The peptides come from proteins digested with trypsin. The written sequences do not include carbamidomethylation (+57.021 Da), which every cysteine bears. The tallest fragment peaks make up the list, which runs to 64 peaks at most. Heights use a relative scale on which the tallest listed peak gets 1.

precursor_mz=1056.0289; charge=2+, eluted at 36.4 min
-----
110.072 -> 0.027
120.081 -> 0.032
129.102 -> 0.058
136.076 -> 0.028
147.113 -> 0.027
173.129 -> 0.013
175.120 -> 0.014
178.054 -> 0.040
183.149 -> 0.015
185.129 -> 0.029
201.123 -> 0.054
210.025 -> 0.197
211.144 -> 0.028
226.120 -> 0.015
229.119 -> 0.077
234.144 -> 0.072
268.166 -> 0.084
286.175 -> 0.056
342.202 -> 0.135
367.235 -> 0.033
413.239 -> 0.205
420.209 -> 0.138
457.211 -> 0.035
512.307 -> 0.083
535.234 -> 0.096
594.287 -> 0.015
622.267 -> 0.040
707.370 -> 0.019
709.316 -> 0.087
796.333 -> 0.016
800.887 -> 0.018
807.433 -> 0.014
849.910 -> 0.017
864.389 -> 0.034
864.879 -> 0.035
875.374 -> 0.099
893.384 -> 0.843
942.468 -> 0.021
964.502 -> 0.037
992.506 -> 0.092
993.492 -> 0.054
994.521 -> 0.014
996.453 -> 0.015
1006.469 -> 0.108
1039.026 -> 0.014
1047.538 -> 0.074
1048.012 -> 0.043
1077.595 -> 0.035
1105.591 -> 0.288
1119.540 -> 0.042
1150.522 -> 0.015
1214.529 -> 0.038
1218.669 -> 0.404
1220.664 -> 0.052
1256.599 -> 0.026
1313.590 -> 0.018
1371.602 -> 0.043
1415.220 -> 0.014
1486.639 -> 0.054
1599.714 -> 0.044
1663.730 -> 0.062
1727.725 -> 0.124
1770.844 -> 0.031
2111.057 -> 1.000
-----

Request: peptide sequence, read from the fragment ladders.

With a charge of 2+, the precursor at m/z 1056.0289 amounts to 2110.043 Da as a neutral molecule.

Series: y; read from: C-terminus; start: water plus a proton (19.018):
y1 147.113: +128.095 = K
y2 234.144: +87.031 = S
y ion 420.209: +186.065 = perhaps W, or A + D, or E + G (order unknown)
y ion 535.234: +115.025 = a mass that would fit D
y ion 622.267: +87.033 = S
y ion 796.333: +174.066 = a mass that would fit S + S
y ion 893.384: +97.051 = P
y ion 1006.469: +113.085 = L/I
y ion 1119.540: +113.071 = L/I
y ion 1256.599: +137.059 = H
Going from the last y ion to the whole peptide (MH+): 854.45 = a stretch that the mass alone does not identify

b ladder, starting at 1.007 for a proton, read from the N-terminus:
b2 229.119: +228.112 = perhaps D + L/I, or E + V, or M + P (order unknown)
b3 342.202: +113.083 = L/I
b4 413.239: +71.037 = A
b5 512.307: +99.068 = V
b ion 992.506: +480.199 = a stretch that the mass alone does not identify
b ion 1105.591: +113.085 = L/I
b ion 1218.669: +113.078 = L/I

From b 512.307, y 1256.599 and the neutral mass: 343.15 = a stretch that the mass alone does not identify

That gives {228.112}LAV{343.15}HLLP{174.066}S{115.025}{186.065}SK; these steps do not settle the rest. Read L as L or I.

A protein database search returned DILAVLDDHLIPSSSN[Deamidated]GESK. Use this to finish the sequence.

- DI: calculated 228.111, observed 228.112
- LDD: calculated 343.138, observed 343.15
- SS: calculated 174.064, observed 174.066
- N[Deamidated]: calculated 115.027, observed 115.025
- GE: calculated 186.064, observed 186.065
Whole peptide: calculated 2110.043 Da, measured 2110.043.

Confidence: high
Fragment annotation: 110.072 = imm. H, 129.102 = y(1)-H2O+, 147.113 = y(1)+, 183.149 = IP-CO internal, 185.129 = LA internal, 201.123 = a(2)+, 211.144 = IP internal, 229.119 = b(2)+, 234.144 = y(2)+, 342.202 = b(3)+, 413.239 = b(4)+, 420.209 = y(4)+, 512.307 = b(5)+, 535.234 = y(5)+, 622.267 = y(6)+, 796.333 = y(8)+, 849.910 = y(16)++, 875.374 = y(9)-H2O+, 893.384 = y(9)+, 992.506 = b(9)+, 1006.469 = y(10)+, 1077.595 = a(10)+, 1105.591 = b(10)+, 1119.540 = y(11)+, 1218.669 = b(11)+, 1256.599 = y(12)+, 2111.057 = precursor+